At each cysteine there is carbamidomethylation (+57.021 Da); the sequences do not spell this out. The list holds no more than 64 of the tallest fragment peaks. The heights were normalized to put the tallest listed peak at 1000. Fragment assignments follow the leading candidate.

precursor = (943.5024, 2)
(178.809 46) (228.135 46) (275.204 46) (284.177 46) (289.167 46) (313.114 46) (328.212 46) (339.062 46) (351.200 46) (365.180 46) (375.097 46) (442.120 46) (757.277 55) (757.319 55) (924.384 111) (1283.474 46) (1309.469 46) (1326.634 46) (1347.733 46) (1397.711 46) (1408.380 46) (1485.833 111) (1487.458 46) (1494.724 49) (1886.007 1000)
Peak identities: y_2 +KK at 275.204, y_13 at 1485.833, b_13 at 1397.711, b_14-H2O at 1494.724, precursor at 1886.007
Candidate: AQSNLDKLNNDLADVKK, probability 60%

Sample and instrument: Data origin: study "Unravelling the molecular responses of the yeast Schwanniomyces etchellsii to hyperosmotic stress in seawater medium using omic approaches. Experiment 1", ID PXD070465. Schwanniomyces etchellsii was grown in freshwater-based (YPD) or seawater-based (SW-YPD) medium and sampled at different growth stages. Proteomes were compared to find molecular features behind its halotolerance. Enzyme used for proteolysis: trypsin. Instrument = TripleTOF 6600+.